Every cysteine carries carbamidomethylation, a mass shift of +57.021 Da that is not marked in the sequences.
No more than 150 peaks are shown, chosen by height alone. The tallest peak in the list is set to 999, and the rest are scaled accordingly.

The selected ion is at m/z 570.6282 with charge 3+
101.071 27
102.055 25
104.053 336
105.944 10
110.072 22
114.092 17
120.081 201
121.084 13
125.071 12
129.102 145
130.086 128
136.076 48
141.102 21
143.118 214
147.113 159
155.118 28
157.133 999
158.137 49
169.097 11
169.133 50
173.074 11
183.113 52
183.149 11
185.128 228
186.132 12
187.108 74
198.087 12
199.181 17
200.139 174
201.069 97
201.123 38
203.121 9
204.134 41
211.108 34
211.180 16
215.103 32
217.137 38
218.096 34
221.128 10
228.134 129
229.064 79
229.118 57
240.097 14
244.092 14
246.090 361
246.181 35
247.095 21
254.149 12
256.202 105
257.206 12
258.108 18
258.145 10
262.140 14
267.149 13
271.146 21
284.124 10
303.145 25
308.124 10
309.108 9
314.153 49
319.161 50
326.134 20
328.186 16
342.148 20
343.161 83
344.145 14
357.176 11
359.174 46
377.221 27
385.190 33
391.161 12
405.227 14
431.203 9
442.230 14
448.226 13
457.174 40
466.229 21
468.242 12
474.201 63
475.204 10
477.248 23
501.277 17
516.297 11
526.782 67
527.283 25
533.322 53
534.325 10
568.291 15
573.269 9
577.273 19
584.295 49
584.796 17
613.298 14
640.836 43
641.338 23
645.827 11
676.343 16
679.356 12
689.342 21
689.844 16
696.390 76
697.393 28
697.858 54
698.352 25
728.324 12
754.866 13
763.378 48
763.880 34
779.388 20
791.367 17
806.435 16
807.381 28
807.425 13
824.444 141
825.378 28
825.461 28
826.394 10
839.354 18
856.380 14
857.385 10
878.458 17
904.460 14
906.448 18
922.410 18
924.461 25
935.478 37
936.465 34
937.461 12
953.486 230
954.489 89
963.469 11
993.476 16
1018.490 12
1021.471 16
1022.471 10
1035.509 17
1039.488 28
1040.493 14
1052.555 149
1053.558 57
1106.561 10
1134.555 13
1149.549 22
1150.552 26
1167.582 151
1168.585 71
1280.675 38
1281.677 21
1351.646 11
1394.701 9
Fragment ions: y1 +K 147.113; y2 +V 246.181; y3 +M 377.221; y4 +R 533.322; y5 +Y 696.390; y6 +Q 824.444; y7 +E 953.486; y7++ 477.248; y8 +V 1052.555; y8++ 526.782; y9 +D 1167.582; y9++ 584.295; y10 +L 1280.675; y10++ 640.836; y11 +N 1394.701; y11++ 697.858; y12++ +M 763.378; b2 +AI 185.128; y1-H2O 129.102; y1-NH3 130.086; y4-NH3 516.297; y5-NH3 679.356; y6-NH3 807.425; y7-H2O 935.478; y7-NH3 936.465; y7-H2O++ 468.242; y9-NH3 1150.552; y11-NH3++ 689.342; y12-NH3++ 754.866; a2 157.133; DV-CO internal 187.108; NL-CO internal 200.139; LD-CO internal 201.123; DV internal 215.103; MN-CO internal 218.096; NL internal 228.134; LD internal 229.118; EQ-H2O internal 240.097; MN internal 246.090; EQ internal 258.108; DVE-H2O internal 326.134; LDV internal 328.186; NLD internal 343.161; DVE internal 344.145; VEQ internal 357.176; IMN internal 359.174; NLDV internal 442.230; QYR internal 448.226; MNLD internal 474.201; EQYR internal 577.273; imm. Q 101.071; imm. E 102.055; imm. M 104.053; imm. Y 136.076; a2 isotope 158.137; b2 isotope 186.132; MN internal isotope 247.095; MNLD internal isotope 475.204; y8++ isotope 527.283; y4 isotope 534.325; y9++ isotope 584.796; y10++ isotope 641.338; y11-NH3++ isotope 689.844; y5 isotope 697.393; y12++ isotope 763.880; y7-NH3 isotope 937.461; y7 isotope 954.489; y8 isotope 1053.558; y9 isotope 1168.585; y10 isotope 1281.677
Proposed sequence: AIMNLDVEQYRMVK
Certainty: 0.99
Competing matches: none
PTMs: none; Molecular formula: C74H124N20O22S2; Calculated mass: 1708.8640 Da; Bonds covered: 12 of 13; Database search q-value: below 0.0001; From protein: Glycerol-3-phosphate dehydrogenase, mitochondrial (Gpd2, Q64521); Taxon: Mus musculus; Measured neutral mass: 1708.863 Da

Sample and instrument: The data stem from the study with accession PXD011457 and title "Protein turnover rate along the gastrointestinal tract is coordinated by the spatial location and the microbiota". The sample was obtained from Mus musculus. Sample details: fraction: SAX fraction pH 3. The proteins had been digested by trypsin. Fragmented using HCD.